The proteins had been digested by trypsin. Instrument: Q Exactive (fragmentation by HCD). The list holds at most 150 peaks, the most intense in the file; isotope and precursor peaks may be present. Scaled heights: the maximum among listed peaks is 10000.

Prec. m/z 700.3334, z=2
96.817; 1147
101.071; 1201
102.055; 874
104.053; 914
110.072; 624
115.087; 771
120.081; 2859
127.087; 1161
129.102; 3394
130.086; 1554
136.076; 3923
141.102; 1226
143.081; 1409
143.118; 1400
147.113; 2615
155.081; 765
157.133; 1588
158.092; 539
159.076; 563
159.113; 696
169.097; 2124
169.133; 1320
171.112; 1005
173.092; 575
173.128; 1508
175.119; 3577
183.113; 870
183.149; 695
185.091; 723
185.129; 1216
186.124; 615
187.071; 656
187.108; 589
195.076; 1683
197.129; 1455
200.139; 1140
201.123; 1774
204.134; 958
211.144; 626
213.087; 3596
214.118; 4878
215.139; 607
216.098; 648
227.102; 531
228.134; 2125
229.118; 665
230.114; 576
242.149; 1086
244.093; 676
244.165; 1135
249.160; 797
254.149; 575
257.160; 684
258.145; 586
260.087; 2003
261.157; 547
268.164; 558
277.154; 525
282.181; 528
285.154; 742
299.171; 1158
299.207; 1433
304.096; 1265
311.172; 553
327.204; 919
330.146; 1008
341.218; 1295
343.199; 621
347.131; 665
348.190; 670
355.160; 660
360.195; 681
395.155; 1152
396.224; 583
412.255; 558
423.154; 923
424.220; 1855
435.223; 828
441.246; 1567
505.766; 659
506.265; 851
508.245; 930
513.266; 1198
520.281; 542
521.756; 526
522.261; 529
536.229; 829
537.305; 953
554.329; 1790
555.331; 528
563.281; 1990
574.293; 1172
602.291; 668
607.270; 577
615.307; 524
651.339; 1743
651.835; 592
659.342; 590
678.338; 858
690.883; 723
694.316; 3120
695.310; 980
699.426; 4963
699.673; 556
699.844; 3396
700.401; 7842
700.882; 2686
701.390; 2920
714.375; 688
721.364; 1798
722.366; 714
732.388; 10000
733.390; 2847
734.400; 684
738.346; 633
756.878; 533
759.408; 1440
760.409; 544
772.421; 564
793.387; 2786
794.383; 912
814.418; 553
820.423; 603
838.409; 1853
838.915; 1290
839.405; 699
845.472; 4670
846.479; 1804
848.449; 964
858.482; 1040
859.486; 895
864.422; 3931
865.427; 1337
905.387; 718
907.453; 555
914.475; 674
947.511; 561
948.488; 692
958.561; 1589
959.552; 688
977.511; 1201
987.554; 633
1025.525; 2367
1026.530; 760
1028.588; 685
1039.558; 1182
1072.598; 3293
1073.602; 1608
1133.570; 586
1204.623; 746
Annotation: 104.053 imm(M) | 129.102 y1-H2O | 130.086 y1-NH3 | 136.076 imm(Y) | 147.113 y1 | 186.124 y2-H2O | 187.108 y2-NH3 | 204.134 y2 | 260.087 b3 | 348.190 y4 | 395.155 a4 | 423.154 b4 | 435.223 y5 | 506.265 y6 | 536.229 b5 | 563.281 y7 | 607.270 b6 | 694.316 y8 | 793.387 y9 | 794.383 y9+i | 864.422 y10 | 865.427 y10+i | 977.511 y11
Top hit: SGDYLAVMGASGSGK
Probability correct: 90%
Modified residues: none
Formula: C58H94N16O22S
Precursor mass error: +5.2 ppm
Matched intensity: 19%
Residues the ladder does not order: S1-D3, G12-S13